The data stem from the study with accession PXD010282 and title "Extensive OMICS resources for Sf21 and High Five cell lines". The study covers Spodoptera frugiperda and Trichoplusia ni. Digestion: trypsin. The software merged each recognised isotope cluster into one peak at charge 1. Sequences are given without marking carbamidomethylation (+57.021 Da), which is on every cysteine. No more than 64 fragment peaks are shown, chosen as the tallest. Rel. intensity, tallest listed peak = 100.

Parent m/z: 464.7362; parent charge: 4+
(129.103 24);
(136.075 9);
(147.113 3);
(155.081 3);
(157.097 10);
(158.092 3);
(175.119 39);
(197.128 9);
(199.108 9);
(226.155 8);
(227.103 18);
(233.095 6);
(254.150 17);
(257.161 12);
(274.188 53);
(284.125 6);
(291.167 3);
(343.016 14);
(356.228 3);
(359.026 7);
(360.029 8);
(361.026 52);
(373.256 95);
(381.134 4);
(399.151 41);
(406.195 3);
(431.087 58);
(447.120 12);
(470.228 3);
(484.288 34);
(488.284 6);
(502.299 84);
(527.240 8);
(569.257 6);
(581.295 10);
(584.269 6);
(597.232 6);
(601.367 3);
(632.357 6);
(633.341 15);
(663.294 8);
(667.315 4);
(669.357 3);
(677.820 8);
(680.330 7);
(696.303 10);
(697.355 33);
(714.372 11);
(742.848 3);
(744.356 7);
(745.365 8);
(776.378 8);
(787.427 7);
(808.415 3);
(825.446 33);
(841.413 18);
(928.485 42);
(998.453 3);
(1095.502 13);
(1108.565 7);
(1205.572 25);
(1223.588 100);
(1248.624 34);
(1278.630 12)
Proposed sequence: KPEDNLKPEGDMEVVR
Certainty: 99%
Alternative assignments: nothing close
PTMs: none | Formula: C78H130N22O28S | Mass error: +0.6 ppm | Order not fixed by the main ion series: K1-P2, E3-D4, P8-G10
Assigned peaks: 158.092 (y1-NH3); 175.119 (y1); 226.155 (b2); 227.103 (b4-NH3^2+); 257.161 (y2-NH3); 274.188 (y2); 284.125 (b5-NH3^2+); 356.228 (y3-NH3); 373.256 (y3); 399.151 (int PEGD); 470.228 (b4); 484.288 (y4-H2O); 502.299 (y4); 569.257 (int PEDNL); 584.269 (b5); 633.341 (y5); 669.357 (a6); 677.820 (b12^2+); 680.330 (b6-NH3); 697.355 (b6); 808.415 (b7-NH3); 825.446 (b7); 841.413 (b15^2+); 1108.565 (b10); 1205.572 (b11-H2O); 1223.588 (b11)